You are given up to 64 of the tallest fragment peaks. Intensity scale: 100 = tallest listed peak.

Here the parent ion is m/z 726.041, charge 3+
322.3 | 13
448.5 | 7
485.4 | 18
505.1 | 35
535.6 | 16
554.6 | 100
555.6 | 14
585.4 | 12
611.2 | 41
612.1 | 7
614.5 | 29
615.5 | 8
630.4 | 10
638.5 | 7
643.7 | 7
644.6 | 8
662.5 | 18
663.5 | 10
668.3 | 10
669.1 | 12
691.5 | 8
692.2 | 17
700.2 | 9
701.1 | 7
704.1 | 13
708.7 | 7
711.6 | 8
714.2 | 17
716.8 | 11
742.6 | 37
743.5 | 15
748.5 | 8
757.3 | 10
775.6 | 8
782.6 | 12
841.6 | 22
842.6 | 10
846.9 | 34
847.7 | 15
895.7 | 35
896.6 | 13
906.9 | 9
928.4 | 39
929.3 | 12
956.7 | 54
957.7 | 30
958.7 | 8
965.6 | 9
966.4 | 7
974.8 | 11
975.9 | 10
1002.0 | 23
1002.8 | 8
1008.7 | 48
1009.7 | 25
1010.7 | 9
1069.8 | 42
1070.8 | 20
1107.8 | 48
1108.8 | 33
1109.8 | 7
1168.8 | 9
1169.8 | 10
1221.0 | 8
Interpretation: MPDPAQAALLVIDVQEYFR
Chance of being right: 99%
Matched intensity: 70% | Backbone bonds with an ion: 12 of 18 | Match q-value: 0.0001 | Precursor neutral mass: 2175.101 Da | Stretches of unproven order: M1-P2, D3-A7, A8-L9
What each peak is:
| m/z | ion |
|---|---|
| 322.3 | y2 |
| 485.4 | y3 |
| 614.5 | y4 |
| 742.6 | y5 |
| 841.6 | y6 |
| 956.7 | y7 |
| 1069.8 | y8 |
| 535.6 | y8(2+) |
| 1168.8 | y9 |
| 974.8 | y17(2+) |
| 711.6 | b7 |
| 895.7 | b9 |
| 448.5 | b9(2+) |
| 1008.7 | b10 |
| 505.1 | b10(2+) |
| 1107.8 | b11 |
| 554.6 | b11(2+) |
| 1221.0 | b12 |
| 611.2 | b12(2+) |
| 846.9 | b16(2+) |
| 928.4 | b17(2+) |
| 1002.0 | b18(2+) |
| 615.5 | y4 M+1 |
| 743.5 | y5 M+1 |
| 842.6 | y6 M+1 |
| 896.6 | b9 M+1 |
| 957.7 | y7 M+1 |
| 1009.7 | b10 M+1 |
| 1070.8 | y8 M+1 |
| 1108.8 | b11 M+1 |

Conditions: Sample organism: Selaginella moellendorffii. Sample conditions: run type: fraction series; material: green tissue; extract: native protein extract, size exclusion chromatography; fraction: SEC fraction 26. enzyme=trypsin. Measured on Orbitrap Fusion Lumos. Low-resolution MS/MS; allow 0.5 m/z on fragment masses.